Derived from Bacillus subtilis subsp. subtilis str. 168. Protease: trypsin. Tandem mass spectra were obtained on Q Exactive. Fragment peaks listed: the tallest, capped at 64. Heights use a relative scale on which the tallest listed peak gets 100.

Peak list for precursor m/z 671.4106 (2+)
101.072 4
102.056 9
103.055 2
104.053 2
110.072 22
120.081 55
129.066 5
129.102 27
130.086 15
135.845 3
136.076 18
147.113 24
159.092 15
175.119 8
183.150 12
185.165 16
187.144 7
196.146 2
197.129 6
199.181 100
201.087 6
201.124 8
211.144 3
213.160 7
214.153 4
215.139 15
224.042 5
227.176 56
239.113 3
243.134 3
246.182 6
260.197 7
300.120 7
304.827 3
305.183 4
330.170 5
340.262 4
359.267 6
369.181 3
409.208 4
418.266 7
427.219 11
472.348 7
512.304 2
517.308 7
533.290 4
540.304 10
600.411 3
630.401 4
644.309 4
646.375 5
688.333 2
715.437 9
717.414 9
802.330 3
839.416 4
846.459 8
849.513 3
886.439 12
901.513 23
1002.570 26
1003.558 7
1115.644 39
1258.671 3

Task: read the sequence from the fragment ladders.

The precursor's neutral mass is 1340.807 Da, given m/z 671.4106 and charge 2+.

y series | from C-terminus | start H2O + H+ (19.018):
y1 147.113: +128.095 = K
y2 246.182: +99.069 = V
y3 359.267: +113.085 = L/I
y4 472.348: +113.081 = L/I
y5 600.411: +128.063 = Q
y6 715.437: +115.026 = D
y7 901.513: +186.076 = W
y8 1002.570: +101.057 = T
y9 1115.644: +113.074 = L/I
How far from the last y ion to MH+? 226.17 = possibly L/I + L/I

Reading from the N-terminal end, the b series starts at a proton (1.007):
b2 227.176: +226.169 = possibly L/I + L/I
b3 340.262: +113.086 = L/I

So far the sequence reads [226.169]LTWDQLLVK, with masses in place of the unread parts. Read L as L or I.

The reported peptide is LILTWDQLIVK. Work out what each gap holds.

226.169: LI, 226.168 by calculation
Whole peptide: calculated 1340.807 Da, measured 1340.807.

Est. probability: 99%
Matched peaks: 101.072 is Q immonium, 129.102 is y1-H2O, 130.086 is y1-NH3, 147.113 is y1, 159.092 is W immonium, 185.165 is internal IV-CO, 187.144 is internal LT-CO, 197.129 is internal LT-H2O, 199.181 is a2, 213.160 is internal IV, 215.139 is internal LT, 227.176 is b2, 246.182 is y2, 340.262 is b3, 359.267 is y3, 472.348 is y4, 600.411 is y5, 715.437 is y6, 901.513 is y7, 1002.570 is y8, 1115.644 is y9